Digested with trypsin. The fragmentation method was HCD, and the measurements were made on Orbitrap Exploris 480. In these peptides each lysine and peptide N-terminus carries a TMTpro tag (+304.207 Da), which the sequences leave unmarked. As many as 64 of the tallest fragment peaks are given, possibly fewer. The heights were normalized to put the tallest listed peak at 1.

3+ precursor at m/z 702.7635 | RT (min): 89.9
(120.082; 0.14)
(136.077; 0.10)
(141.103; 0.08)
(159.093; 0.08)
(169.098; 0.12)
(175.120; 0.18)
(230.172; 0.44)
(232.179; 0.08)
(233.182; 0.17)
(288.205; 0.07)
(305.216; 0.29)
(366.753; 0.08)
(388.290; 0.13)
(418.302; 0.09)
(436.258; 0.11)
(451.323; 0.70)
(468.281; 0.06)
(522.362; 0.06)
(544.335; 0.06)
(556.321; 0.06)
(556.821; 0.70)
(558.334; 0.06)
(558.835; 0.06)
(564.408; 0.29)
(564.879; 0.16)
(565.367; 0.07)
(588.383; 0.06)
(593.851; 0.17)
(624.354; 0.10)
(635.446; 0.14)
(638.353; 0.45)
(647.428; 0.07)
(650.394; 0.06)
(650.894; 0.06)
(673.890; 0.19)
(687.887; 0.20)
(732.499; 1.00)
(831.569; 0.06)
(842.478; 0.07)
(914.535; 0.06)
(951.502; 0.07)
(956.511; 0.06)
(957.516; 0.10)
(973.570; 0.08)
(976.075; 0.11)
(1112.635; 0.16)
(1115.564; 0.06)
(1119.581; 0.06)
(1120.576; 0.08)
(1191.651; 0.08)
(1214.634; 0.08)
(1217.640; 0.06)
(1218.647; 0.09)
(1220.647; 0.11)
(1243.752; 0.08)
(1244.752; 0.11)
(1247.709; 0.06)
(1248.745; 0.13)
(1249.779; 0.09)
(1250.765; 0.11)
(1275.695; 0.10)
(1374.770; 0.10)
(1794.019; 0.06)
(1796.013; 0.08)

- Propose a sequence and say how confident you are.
  MKEDYVPALK (prob. 90%)

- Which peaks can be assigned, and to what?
  451.323 is y1, 564.408 is y2, 635.446 is y3, 732.499 is y4, 366.753 is y4++, 831.569 is y5, 436.258 is b1, 1112.635 is b4, 556.821 is b4++, 1275.695 is b5, 638.353 is b5++, 1374.770 is b6, 687.887 is b6++, 1247.709 is a5, 141.103 is int PA-CO, 169.098 is int PA, 136.077 is imm Y, 305.216 is tag ion

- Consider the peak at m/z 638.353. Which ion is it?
  The signal at m/z 638.353 is annotated b5++: the first 5 residues (MKEDY), charge 2+.

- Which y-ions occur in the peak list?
  y1, y2, y3, y4 and y5.

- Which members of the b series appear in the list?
  b1, b4, b5 and b6.

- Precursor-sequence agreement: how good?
  We calculate m/z 702.7532, so the error is +14.7 ppm.